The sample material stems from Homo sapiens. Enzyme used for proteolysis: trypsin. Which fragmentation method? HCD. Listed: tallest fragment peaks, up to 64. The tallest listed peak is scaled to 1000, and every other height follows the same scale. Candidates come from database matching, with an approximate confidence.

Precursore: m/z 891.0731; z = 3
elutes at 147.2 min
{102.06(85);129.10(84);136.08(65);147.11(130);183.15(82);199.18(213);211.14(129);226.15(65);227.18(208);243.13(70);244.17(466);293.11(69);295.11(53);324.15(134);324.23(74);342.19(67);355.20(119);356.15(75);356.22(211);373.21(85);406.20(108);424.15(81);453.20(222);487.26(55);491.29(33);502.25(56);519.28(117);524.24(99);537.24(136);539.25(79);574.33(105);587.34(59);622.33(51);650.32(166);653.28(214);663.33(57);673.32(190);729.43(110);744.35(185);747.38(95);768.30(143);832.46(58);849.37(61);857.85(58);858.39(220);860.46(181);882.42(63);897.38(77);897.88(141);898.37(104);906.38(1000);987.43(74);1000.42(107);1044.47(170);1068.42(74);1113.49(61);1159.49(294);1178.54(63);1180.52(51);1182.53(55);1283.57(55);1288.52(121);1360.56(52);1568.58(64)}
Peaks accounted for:
906.38 y(17)^2
244.17 y(2)
1159.49 y(11)
453.20 int(PPEE)
858.39 y(8)
653.28 int(PPEEAE)
199.18 a(2)
356.22 b(3)
227.18 b(2)
673.32 y(6)
744.35 y(7)
860.46 b(7)
1044.47 y(10)
650.32 b(5)
897.88 y(17)-17^2
537.24 int(LEYM)
324.15 int(PPE)
147.11 y(1)
211.14 int(PL)
1288.52 y(12)
355.20 y(3)-18
519.28 b(4)
406.20 int(LEY)
524.24 int(PPEEA)
747.38 b(6)
373.21 y(3)
102.06 Imm-E
129.10 y(1)-18
183.15 int(PL-28)
424.15 int(EYM)
897.38 y(17)-18^2
356.15 int(PEE)
987.43 y(9)
243.13 int(LE)
293.11 int(EY)
342.19 int(MPL)
226.15 y(2)-18
136.08 Imm-Y
832.46 a(7)
857.85 y(16)^2
663.33 int(PLPPEE)
502.25 y(4)
295.11 int(YM)
622.33 a(5)
491.29 a(4)
Peptide call: LLEYMPLPPEEAEN(+0.98)GENAGNEEPK (0.99)
Mods: deamidation on N14
Chemical formula: C115H175N27O44S
Monoisotopic mass: 2670.2007 Da
Precursor mass error: -1.2 ppm
Explained intensity: 82%
Cleavages seen: 18 of 23
Source protein: Apoptosis inhibitor 5 (API5, Q9BZZ5)
Neutral mass: 2670.197 Da
Residues the ladder does not order: P9-A12, G19-N20